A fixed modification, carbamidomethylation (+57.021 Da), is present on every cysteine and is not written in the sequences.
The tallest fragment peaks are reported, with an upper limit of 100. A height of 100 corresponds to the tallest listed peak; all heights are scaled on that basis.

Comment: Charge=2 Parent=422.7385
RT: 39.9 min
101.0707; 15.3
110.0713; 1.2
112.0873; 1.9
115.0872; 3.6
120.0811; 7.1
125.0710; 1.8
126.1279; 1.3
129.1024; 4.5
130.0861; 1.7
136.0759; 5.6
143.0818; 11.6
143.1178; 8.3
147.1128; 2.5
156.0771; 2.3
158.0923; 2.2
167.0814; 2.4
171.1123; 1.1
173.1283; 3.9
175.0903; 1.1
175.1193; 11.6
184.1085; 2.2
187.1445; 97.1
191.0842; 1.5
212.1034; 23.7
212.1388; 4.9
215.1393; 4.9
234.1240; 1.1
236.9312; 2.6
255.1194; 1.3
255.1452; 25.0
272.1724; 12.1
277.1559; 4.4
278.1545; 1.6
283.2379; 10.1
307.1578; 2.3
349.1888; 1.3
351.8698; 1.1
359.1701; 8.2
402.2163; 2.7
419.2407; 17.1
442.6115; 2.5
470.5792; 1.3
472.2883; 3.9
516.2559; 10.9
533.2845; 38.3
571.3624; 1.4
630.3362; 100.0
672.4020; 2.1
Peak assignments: 630.3362 y5, 187.1445 a2, 533.2845 y4, 255.1452 y2-NH3, 212.1034 PN internal, 419.2407 y3, 272.1724 y2, 175.1193 y1, 516.2559 y4-NH3, 359.1701 PNF internal, 120.0811 F immonium, 215.1393 b2, 402.2163 y3-NH3, 307.1578 y5-NH3 2+, 158.0923 y1-NH3, 184.1085 PN-CO internal, 112.0873 R-NH3 immonium
Interpretation: TIPNFPR (near certain, 99%)
Modifications: none; Formula: C39H61N11O10; Calculated mass: 843.4603 Da; Explained intensity: 77%; Bond coverage: 5 of 6; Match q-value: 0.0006; Measured neutral mass: 843.462 Da

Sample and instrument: Conditions of this sample: material: cell pellet. Peptides were generated by digestion with trypsin. Run on Q Exactive.